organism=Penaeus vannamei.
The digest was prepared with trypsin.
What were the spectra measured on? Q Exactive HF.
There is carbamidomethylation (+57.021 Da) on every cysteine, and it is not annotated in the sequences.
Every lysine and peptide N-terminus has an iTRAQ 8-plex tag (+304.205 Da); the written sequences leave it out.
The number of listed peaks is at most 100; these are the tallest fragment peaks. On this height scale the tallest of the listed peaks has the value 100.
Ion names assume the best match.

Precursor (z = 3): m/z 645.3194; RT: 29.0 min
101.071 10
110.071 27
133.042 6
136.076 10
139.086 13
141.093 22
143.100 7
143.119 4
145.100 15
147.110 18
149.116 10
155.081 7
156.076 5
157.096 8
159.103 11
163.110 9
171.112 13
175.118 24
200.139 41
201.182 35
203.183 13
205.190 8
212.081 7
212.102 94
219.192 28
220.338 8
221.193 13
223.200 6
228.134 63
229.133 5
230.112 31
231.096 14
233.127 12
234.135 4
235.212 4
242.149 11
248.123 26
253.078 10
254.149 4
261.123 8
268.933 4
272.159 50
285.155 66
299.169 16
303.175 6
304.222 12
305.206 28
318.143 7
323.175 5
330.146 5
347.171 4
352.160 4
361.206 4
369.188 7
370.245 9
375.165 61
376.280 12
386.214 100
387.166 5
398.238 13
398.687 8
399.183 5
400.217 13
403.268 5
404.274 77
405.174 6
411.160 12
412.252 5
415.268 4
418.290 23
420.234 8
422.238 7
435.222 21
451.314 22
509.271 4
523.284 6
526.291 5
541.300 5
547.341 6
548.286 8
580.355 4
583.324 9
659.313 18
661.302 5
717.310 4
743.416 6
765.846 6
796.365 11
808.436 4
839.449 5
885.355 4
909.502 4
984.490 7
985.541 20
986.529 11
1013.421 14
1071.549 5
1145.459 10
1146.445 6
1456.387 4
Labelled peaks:
110.071	immonium H
133.042	immonium C(cam)
136.076	immonium Y
175.118	y1
318.143	internal-PYG
369.188	y3-NH3
376.280	a1
386.214	y3
398.687	y7^2
404.274	b1
405.174	internal-PYGS
411.160	internal-HGTD
659.313	y6
717.310	y13^2
765.846	y14^2
796.365	y7
808.436	b5
1013.421	y9
First choice: VPYGSLGCHGTDPNR
Assignment confidence: 98%
Precursor error: -2.9 ppm
Explained intensity: 24%
Bond coverage: 8 of 14
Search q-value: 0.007
Source protein: Carboxypeptidase A2-like (C7M84_015306, A0A423U9K3)
Protein positions: 267-281
Species: Penaeus vannamei
Neutral mass: 1932.936 Da
Residues the ladder does not order: Y3-S5, G7-C8, G10-D12, P13-N14